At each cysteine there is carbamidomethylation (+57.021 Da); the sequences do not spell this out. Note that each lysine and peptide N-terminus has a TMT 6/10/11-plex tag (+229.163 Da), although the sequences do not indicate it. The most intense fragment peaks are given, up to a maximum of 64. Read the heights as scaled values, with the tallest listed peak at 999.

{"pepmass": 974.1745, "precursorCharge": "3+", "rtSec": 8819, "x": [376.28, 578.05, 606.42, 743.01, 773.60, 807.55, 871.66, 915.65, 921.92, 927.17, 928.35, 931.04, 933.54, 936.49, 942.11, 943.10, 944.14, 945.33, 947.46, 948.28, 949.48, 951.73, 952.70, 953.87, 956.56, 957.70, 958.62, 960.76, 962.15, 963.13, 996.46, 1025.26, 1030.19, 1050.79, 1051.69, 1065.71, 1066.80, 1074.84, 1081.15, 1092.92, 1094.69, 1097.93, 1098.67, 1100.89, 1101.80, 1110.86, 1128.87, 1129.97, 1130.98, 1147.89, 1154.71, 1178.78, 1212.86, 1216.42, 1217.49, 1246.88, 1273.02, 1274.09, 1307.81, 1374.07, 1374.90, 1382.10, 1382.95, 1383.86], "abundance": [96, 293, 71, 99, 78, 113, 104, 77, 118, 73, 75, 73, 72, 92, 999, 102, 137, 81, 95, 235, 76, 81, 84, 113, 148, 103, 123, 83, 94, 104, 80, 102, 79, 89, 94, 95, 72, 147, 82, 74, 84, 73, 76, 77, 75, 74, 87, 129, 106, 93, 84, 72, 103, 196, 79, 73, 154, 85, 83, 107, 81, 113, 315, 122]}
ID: FLGLLYELEENTDKAVECYR (very high, 99%)
Calculated monoisotopic mass: 2919.5094 Da; Bonds covered: 11 of 19; Protein: E3 SUMO-protein ligase RanBP2 (RANBP2, P49792); Measured neutral mass: 2919.502 Da
Ion assignments:
578.05 y7 2+
1216.42 y18 2+
1273.02 y19 2+
1074.84 y15 2+
807.55 y11 2+
1374.07 b19 2+
743.01 y10 2+
1065.71 b7
1147.89 b16 2+
936.49 b6
1154.71 y7
1307.81 b9
773.60 b5
928.35 y13 2+
1066.80 b7 13C
1178.78 b8

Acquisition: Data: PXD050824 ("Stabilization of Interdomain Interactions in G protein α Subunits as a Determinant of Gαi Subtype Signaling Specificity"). The material is from Homo sapiens. Proteins were proteolysed with trypsin. These are CID spectra acquired on Orbitrap Fusion. Fragment tolerance: 0.5 m/z.